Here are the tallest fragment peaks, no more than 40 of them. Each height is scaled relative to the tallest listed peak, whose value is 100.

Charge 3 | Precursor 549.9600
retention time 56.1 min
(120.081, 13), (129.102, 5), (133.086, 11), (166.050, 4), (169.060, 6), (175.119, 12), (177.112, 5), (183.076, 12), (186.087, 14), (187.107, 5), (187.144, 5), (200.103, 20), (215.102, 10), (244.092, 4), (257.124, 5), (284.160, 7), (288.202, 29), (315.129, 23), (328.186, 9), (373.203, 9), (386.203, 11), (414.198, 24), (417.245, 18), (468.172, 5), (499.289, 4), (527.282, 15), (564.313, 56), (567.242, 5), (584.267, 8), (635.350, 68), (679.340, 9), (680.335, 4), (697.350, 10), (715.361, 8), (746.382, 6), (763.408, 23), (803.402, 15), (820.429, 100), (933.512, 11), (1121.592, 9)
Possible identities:
- AQDVISTIGQAFELR, probability 99%
Share of listed intensity explained: 88%
Precursor neutral mass: 1646.858 Da
Residues the ladder does not order: A1-Q2, S6-T7
Annotated peaks: 120.08: Imm-F; 175.12: y(1); 183.08: b(2)-NH3; 186.09: int. GQ; 187.11: int. DV-CO; 200.10: b(2); 215.10: int. DV; 244.09: int. QD; 257.12: int. GQA; 288.20: y(2); 315.13: b(3); 328.19: int. DVI; 373.20: y(6)-H2O++; 386.20: a(4); 414.20: b(4); 417.25: y(3); 499.29: a(5); 527.28: b(5); 564.31: y(4); 635.35: y(5); 697.35: b(7)-H2O; 715.36: b(7); 746.38: y(6)-NH3; 763.41: y(6); 803.40: y(7)-NH3; 820.43: y(7); 933.51: y(8); 1121.59: y(10)

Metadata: Species of origin: Homo sapiens. The fragments were produced by HCD.